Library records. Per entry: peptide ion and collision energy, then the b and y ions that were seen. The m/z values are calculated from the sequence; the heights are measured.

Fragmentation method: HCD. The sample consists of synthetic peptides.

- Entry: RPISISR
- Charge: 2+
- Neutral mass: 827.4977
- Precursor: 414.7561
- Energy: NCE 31
#m/z	Abund	Ion
175.119	42.7	y1
227.642	0.7	b4++
254.161	2.7	b2
262.151	3.4	y2
327.700	1.7	b6++
336.706	21.0	y6++
367.245	4.1	b3
375.235	2.8	y3
454.277	13.5	b4
462.267	22.0	y4
567.361	18.8	b5
575.351	15.8	y5
654.393	25.1	b6
672.404	100.0	y6
$$$$

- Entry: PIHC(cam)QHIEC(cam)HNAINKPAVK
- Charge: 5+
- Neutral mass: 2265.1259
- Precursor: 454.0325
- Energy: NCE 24
#m/z	Abund	Ion
147.113	21.7	y1
207.639	91.4	y4++
211.144	33.3	b2
246.181	12.0	y2
317.218	11.4	y3
318.650	3.9	b5++
328.708	6.5	y6++
348.203	8.9	b3
385.250	21.4	y7++
387.179	18.9	b6++
414.271	100.0	y4
417.892	21.9	y11+++
420.769	36.7	y8++
438.194	28.0	b10+++
443.721	9.0	b7++
460.907	9.5	y12+++
476.208	68.5	b11+++
477.790	45.4	y9++
498.601	25.7	y13+++
499.887	50.6	b12+++
508.234	18.6	b4
508.243	18.6	b8++
537.582	17.9	b13+++
544.288	15.6	y14+++
575.596	35.1	b14+++
588.258	7.5	b9++
618.295	11.5	b15+++
656.409	16.7	y6
656.787	13.5	b10++
690.856	5.6	y12++
749.327	12.2	b12++
769.493	8.0	y7
805.869	6.1	b13++
862.891	6.5	b14++
$$$$

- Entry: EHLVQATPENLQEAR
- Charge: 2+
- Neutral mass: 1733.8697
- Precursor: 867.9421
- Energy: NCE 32
#m/z	Abund	Ion
175.119	5.1	y1
246.156	10.0	y2
267.109	85.3	b2
375.199	2.1	y3
380.193	100.0	b3
478.743	1.6	y8++
479.261	21.7	b4
503.254	3.3	b9++
503.257	3.3	y4
560.275	0.8	b10++
607.320	10.8	b5
616.341	3.0	y5
678.349	10.9	y12++
678.357	10.9	b6
730.384	9.2	y6
779.405	4.8	b7
803.421	4.4	y14++
859.427	7.9	y7
956.480	75.2	y8
1057.527	35.7	y9
1128.564	51.1	y10
1256.623	71.7	y11
1355.691	56.8	y12
1468.775	30.0	y13
$$$$

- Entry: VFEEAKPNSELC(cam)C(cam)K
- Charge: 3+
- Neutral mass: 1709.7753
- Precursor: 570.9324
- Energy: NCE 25
#m/z	Abund	Ion
147.113	0.6	y1
247.144	18.3	b2
290.633	0.4	y4++
307.143	1.4	y2
376.187	2.1	b3
458.232	0.5	b8++
467.174	1.8	y3
504.218	1.6	y8++
505.229	0.7	b4
568.265	4.3	y9++
576.266	0.5	b5
580.258	2.6	y4
603.784	10.5	y10++
668.305	19.7	y11++
709.301	0.7	y5
732.827	100.0	y12++
796.333	0.9	y6
806.361	35.8	y13++
910.376	0.7	y7
1007.428	16.6	y8
1135.523	0.6	y9
1206.561	0.4	y10
$$$$